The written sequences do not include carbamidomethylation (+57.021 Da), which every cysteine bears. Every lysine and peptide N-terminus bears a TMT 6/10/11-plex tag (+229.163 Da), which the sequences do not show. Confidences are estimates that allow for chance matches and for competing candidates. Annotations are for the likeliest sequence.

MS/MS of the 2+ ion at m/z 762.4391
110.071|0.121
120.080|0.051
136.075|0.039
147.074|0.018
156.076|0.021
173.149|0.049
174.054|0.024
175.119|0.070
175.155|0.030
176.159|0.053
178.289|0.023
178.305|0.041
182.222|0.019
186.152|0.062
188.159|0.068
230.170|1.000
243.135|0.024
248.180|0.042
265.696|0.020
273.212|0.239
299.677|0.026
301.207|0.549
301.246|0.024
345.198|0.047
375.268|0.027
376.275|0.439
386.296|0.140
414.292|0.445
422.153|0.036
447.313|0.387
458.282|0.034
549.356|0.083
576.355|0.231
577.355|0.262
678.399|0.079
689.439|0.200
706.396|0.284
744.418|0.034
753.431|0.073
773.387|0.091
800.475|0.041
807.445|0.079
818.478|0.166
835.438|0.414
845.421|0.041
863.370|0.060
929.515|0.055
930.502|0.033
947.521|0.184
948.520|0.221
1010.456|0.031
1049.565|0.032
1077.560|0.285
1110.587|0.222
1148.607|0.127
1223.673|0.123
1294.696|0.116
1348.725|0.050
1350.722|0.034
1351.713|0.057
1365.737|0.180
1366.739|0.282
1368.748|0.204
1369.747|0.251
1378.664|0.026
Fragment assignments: 376.275 y1, 447.313 y2, 576.355 y3, 689.439 y4, 818.478 y5, 947.521 y6, 1110.587 y7, 1223.673 y8, 301.207 b1, 414.292 b2, 577.355 b3, 706.396 b4, 835.438 b5, 948.520 b6, 1077.560 b7, 1148.607 b8, 800.475 y5-18, 929.515 y6-18, 273.212 a1, 386.296 a2, 549.356 a3, 678.399 a4, 807.445 a5, 1049.565 a7, 753.431 precursor-18(2+), 243.135 int EL, 422.153 int YEE, 136.075 Y immonium, 230.170 intact tag
First choice: ALYEELEAK
Estimated probability: 99%
Not ruled out: none close
Modifications: only the fixed ones | Molecular formula: C64[13C]8H116N12[15N]2O21 | Calculated monoisotopic mass: 1522.8649 Da | Matched intensity: 73% | Bonds covered: 8 of 8 | Measured neutral mass: 1522.864 Da | Order not shown by the fragments: none

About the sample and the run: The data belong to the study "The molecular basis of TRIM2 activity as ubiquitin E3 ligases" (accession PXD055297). The study covers Homo sapiens and Mus musculus. Conditions of this sample: method: TMT isobaric labelling, high pH reversed-phase fractionation, nanoLC-MS/MS DDA; fraction: fraction 10. Enzymatic digestion was performed using trypsin. Peptides were fragmented with HCD.